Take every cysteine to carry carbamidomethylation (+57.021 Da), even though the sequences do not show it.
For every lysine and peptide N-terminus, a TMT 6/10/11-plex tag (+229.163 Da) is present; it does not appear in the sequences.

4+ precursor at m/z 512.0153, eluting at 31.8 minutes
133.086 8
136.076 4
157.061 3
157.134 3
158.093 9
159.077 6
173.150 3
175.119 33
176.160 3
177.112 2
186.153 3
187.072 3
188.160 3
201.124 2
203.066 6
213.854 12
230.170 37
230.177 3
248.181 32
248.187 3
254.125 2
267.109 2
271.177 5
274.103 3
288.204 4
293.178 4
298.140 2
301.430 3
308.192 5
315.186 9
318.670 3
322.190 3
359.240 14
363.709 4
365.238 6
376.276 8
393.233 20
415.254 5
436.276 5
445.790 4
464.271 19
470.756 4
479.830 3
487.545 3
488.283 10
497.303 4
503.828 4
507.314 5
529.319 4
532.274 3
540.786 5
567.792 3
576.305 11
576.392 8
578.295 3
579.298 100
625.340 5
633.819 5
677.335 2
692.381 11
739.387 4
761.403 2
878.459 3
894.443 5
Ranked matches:
* YADLSDAANRNHEALR 0.99
Source protein: Peripherin (Prph, P15331) | Protein positions: 295-310 | Organism: Mus musculus | Neutral mass: 2044.032 Da
Ion assignments:
  175.119 y1
  288.204 y2
  359.240 y3
  488.283 y4
  625.340 y5
  739.387 y6
  540.786 y9 2+
  576.305 y10 2+
  633.819 y11 2+
  677.335 y12 2+
  393.233 b1
  464.271 b2
  579.298 b3
  692.381 b4
  894.443 b6
  158.093 y1-NH3
  271.177 y2-NH3
  878.459 y7-NH3
  532.274 y9-NH3 2+
  567.792 y10-NH3 2+
  761.403 b5-H2O
  365.238 a1
  436.276 a2
  159.077 internal AD-CO
  187.072 internal AD
  201.124 internal LS
  203.066 internal SD
  267.109 internal HE
  274.103 internal SDA
  136.076 immonium Y
  230.170 cleaved tag

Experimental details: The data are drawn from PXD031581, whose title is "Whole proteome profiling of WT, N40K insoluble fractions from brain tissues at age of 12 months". Material from Mus musculus was analysed. Recorded for this sample: run type: fraction series; material: hippocampus; time: 12 months of age; extract: RIPA-insoluble fraction (8 M urea, 2% SDS); tmt mix: wild type and N40K transgenic; fraction: 35. The sample was digested using trypsin. Precursors were fragmented using HCD; instrument: Q Exactive HF.